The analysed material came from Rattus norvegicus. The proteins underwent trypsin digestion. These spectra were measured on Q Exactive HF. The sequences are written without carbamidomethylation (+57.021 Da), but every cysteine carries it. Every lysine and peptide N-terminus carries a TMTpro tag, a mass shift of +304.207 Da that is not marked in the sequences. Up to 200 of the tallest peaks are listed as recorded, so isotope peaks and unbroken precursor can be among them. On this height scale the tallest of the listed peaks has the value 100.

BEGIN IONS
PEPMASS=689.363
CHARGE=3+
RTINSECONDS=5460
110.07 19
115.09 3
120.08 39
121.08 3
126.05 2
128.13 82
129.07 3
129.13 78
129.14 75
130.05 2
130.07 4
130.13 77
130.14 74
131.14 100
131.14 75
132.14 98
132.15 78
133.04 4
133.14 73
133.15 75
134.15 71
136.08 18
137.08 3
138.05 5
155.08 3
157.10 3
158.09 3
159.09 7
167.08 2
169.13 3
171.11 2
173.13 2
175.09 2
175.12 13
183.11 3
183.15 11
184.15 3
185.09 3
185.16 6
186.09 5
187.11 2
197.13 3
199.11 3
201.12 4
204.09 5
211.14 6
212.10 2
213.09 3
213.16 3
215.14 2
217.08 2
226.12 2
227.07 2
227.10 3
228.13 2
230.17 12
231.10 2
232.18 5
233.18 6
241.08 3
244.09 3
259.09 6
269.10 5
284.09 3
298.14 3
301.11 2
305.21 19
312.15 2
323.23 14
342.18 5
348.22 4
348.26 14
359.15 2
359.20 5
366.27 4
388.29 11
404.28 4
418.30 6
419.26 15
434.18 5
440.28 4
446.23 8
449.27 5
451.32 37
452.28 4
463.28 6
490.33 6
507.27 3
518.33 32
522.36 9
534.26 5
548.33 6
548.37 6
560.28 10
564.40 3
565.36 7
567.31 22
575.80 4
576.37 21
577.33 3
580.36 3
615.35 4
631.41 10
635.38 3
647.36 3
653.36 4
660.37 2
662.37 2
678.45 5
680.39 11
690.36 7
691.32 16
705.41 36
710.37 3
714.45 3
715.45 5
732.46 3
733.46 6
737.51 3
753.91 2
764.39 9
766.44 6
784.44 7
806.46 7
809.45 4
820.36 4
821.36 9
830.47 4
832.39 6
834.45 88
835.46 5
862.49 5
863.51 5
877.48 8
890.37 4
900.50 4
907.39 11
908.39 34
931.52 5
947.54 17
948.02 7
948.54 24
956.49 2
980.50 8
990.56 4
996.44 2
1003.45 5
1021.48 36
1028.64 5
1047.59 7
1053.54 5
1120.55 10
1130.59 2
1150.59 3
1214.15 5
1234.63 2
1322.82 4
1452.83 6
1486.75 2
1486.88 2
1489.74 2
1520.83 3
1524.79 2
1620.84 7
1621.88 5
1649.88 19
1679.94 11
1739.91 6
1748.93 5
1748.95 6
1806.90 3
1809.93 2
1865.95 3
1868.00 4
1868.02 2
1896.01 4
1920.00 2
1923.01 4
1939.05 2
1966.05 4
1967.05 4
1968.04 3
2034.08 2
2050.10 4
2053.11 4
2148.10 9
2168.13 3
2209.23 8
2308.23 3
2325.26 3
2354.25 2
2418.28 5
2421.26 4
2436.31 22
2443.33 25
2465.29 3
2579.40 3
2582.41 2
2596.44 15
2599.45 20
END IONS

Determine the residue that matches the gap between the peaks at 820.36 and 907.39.
Observed difference: 87.03. Matching residue: serine (S). Residue mass: 87.03.

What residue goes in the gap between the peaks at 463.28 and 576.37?
A difference of 113.09 is observed; it matches leucine or isoleucine (L/I), residue mass 113.08.

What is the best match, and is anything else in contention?
1) TGLEELVLSEMNSPSR	99%

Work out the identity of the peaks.
175.12 y1, 359.20 y3, 446.23 y4, 560.28 y5, 691.32 y6, 820.36 y7, 907.39 y8, 463.28 b2, 576.37 b3, 705.41 b4, 834.45 b5, 947.54 b6, 1620.84 b12, 158.09 y1-NH3, 342.18 y3-NH3, 890.37 y8-NH3, 1003.45 y9-NH3, 548.37 a3, 806.46 a5, 305.21 cleaved tag, 128.13 tag reporter, 129.13 tag reporter, 129.14 tag reporter, 130.13 tag reporter, 130.14 tag reporter, 131.14 tag reporter, 131.14 tag reporter, 132.14 tag reporter, 132.15 tag reporter, 133.14 tag reporter, 133.15 tag reporter, 134.15 tag reporter, 835.46 b5 isotope